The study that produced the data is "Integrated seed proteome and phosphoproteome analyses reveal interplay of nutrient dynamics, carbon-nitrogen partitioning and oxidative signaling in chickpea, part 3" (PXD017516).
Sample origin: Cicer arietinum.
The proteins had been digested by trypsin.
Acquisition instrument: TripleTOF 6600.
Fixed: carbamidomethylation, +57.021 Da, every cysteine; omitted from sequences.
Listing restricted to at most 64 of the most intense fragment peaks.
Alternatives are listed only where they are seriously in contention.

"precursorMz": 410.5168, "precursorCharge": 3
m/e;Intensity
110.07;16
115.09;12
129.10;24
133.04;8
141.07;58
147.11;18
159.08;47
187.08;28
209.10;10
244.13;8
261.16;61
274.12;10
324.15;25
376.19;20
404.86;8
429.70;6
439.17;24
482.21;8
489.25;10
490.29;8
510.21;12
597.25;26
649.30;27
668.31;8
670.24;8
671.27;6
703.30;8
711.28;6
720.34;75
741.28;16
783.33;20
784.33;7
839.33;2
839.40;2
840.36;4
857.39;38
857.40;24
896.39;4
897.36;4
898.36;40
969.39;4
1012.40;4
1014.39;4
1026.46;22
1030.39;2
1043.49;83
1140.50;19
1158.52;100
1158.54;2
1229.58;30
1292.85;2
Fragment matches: imm(H) (110.07) | y1-H2O (129.10) | imm(C(cam)) (133.04) | y1 (147.11) | b2 (187.08) | y2-NH3 (244.13) | y2 (261.16) | internal-CL (274.12) | internal-WH (324.15) | y3 (376.19) | internal-DWH (439.17) | b4 (510.21) | y5 (649.30) | y6-NH3 (703.30) | y6 (720.34) | b6 (741.28) | y7-H2O (839.40) | y7-NH3 (840.36) | y7 (857.39) | b8 (969.39) | y8-NH3 (1026.46) | y8 (1043.49) | y9-H2O (1140.50) | y9 (1158.52)
Candidate sequences: {"ADWHACLDNK": "99%"}
Modifications: only the fixed ones
Mass error: -0.8 ppm
Bonds covered: 9 of 9
Neutral mass: 1228.529 Da
Order not fixed by the main ion series: none